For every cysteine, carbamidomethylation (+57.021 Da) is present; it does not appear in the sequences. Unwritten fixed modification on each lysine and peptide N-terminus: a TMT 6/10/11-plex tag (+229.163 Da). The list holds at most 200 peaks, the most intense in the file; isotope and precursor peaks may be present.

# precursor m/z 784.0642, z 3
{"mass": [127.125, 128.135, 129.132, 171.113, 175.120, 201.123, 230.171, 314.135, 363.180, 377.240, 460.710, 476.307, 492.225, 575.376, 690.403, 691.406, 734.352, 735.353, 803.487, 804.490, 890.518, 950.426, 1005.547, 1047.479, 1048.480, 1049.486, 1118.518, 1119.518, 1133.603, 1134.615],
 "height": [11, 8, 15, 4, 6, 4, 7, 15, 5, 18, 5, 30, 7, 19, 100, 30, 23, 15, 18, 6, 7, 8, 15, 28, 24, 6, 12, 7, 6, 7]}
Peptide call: FVVDLSDQVAPTDIEEGMR (99%)
PTMs: only the fixed ones | Monoisotopic mass: 2349.1725 Da | Mass error: -0.7 ppm | Matched intensity: 99% | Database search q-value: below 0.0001 | From protein: 26S proteasome regulatory subunit 7 (psmc2, Q7T3B1) | Organism: Danio rerio | Precursor neutral mass: 2349.171 Da
Peak annotations: 175.120: y1, 363.180: y3, 492.225: y4, 734.352: y6, 950.426: y8, 1047.479: y9, 1118.518: y10, 377.240: b1, 476.307: b2, 575.376: b3, 690.403: b4, 803.487: b5, 890.518: b6, 1005.547: b7, 1133.603: b8, 171.113: int VA, 201.123: int LS, 314.135: int PTD, 230.171: intact tag, 127.125: tag reporter, 128.135: tag reporter, 129.132: tag reporter, 691.406: b4 isotope, 735.353: y6 isotope, 804.490: b5 isotope, 1048.480: y9 isotope, 1049.486: y9 2nd isotope, 1119.518: y10 isotope, 1134.615: b8 isotope

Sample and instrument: Derived from Danio rerio. Experimental condition: material: testis; time: 21 days exposure. Peptides were generated by digestion with trypsin. The mass spectrometer was Q Exactive.